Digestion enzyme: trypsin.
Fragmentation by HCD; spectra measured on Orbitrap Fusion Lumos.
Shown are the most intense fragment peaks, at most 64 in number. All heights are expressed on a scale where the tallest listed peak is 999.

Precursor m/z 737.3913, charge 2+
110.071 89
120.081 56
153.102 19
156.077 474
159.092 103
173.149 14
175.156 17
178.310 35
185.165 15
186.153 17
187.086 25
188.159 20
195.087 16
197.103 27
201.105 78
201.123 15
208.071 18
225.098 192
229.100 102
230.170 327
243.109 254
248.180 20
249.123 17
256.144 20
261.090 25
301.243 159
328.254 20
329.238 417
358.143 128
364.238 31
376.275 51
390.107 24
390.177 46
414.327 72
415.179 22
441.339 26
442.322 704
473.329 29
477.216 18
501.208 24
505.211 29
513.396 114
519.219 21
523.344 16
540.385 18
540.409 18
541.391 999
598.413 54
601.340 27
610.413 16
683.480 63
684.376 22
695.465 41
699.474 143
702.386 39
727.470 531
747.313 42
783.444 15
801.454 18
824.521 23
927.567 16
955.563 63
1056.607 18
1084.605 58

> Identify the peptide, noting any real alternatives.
{"[TMT6plex]-VLVWPMEFSH": "confident"}

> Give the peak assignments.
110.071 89 imm. H
120.081 56 imm. F
153.102 19 unknown
156.077 474 y1
159.092 103 imm. W
173.149 14 unknown
175.156 17 unknown
178.310 35 unknown
185.165 15 unknown
186.153 17 unknown
187.086 25 unknown
188.159 20 unknown
195.087 16 unknown
197.103 27 unknown
201.105 78 int(PM-CO)
201.123 15 unknown
208.071 18 unknown
225.098 192 y2-H2O
229.100 102 int(PM)
230.170 327 intact tag
243.109 254 y2
248.180 20 unknown
249.123 17 unknown
256.144 20 unknown
261.090 25 int(ME)
301.243 159 a1
328.254 20 unknown
329.238 417 b1
358.143 128 int(PME)
364.238 31 unknown
376.275 51 unknown
390.107 24 unknown
390.177 46 y3
414.327 72 a2
415.179 22 int(WPM)
441.339 26 unknown
442.322 704 b2
473.329 29 unknown
477.216 18 unknown
501.208 24 y4-H2O
505.211 29 int(PMEF)
513.396 114 a3
519.219 21 y4
523.344 16 unknown
540.385 18 unknown
540.409 18 unknown
541.391 999 b3
598.413 54 unknown
601.340 27 unknown
610.413 16 unknown
683.480 63 unknown
684.376 22 unknown
695.465 41 unknown
699.474 143 a4
702.386 39 unknown
727.470 531 b4
747.313 42 y6
783.444 15 unknown
801.454 18 unknown
824.521 23 b5
927.567 16 a6
955.563 63 b6
1056.607 18 a7
1084.605 58 b7

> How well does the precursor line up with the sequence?
Theory gives m/z 737.3917; the error is then -0.6 ppm.

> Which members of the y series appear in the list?
y1, y2, y3, y4 and y6.

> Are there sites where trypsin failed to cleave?
It has none.